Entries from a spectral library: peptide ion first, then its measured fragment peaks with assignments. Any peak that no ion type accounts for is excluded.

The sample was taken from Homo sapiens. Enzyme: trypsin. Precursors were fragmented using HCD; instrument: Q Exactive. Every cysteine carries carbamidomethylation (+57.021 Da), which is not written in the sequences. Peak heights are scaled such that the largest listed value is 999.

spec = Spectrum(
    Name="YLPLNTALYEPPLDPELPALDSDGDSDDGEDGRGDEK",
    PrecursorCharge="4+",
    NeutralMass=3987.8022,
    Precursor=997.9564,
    mz=[129.102,130.086,136.076,141.102,147.113,169.097,183.149,185.092,195.112,199.107,201.123,211.144,213.087,216.098,227.102,229.118,249.160,258.144,276.156,277.155,282.181,293.113,308.197,325.186,326.170,340.187,342.130,397.208,423.223,426.235,481.712,497.273,552.267,599.266,610.356,649.318,661.326,683.944,755.409,756.399,773.421,797.005,827.307,835.339,869.482,884.819,886.502,905.387,937.742,941.356,962.417,1025.409,1032.541,1049.563,1077.435,1081.951,1160.595,1161.586,1178.608,1194.998,1238.214,1252.524,1279.496,1357.584,1406.110,1451.548,1600.823,1653.620],
    intensity=[143,62,774,183,103,296,235,52,48,173,54,172,75,63,419,51,280,100,132,195,79,89,84,185,288,161,123,127,757,102,49,112,49,56,139,131,257,106,61,91,194,264,58,69,62,66,164,49,999,67,212,691,49,136,97,64,70,126,426,521,57,108,96,118,233,95,67,53],
    ann=["y1-H2O","y1-NH3","imm Y","int. PA-CO","y1","int. PA","int. LP-CO","int. DP-CO","int. PP","int. EP-CO","int. LD-CO","int. LP","int. DP","int. NT","int. EP","int. LD","a2","y2-H2O","y2","b2","int. LPA","int. YE","int. PPL","int. PLN","int. PLD","int. PEL","int. DPE","int. PALD","int. PPLD","int. PLNT","y9^2+","int. PLNTA","int. PLDPE","int. PALDSD","int. PLNTAL","int. PPLDPE","y6","y20^3+","b7-H2O","b7-NH3","b7","y23^3+","y16^2+","y24^3+","b8-NH3","y17^2+","b8","y8","y27^3+","y18^2+","y9","y20^2+","b9-NH3","b9","y10","y21^2+","b10-H2O","b10-NH3","b10","y23^2+","y35^3+","y24^2+","y12","y26^2+","y27^2+","y14","b14","y16"]
)
Certainty: 99%